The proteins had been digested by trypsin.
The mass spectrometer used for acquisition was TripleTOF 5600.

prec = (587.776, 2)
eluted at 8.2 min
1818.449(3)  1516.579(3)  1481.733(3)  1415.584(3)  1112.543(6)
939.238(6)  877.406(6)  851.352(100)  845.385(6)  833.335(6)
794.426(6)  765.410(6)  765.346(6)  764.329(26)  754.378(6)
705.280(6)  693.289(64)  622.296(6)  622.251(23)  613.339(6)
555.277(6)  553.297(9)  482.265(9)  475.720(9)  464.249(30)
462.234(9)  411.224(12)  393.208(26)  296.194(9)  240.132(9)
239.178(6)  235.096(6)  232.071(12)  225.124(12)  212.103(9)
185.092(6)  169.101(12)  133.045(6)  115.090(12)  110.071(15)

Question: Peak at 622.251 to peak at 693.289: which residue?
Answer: The gap is 71.038, which matches alanine (A), residue mass 71.037.

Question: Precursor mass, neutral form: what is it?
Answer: The m/z less the proton mass (1.00728), all multiplied by 2, is 1173.537 Da.

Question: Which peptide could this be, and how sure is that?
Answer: [-17.0265]-QLVSAAC[+57.0215]AEDK 0.99

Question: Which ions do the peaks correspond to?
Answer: y5 at 622.251 | y6 at 693.289 | y7 at 764.329 | y8 at 851.352 | y9^2 at 475.720 | b2 at 225.124 | b4 at 411.224 | b5 at 482.265 | b6 at 553.297 | y8-H2O at 833.335 | b4-H2O at 393.208 | b5-H2O at 464.249 | a3 at 296.194 | immonium C(cam) at 133.045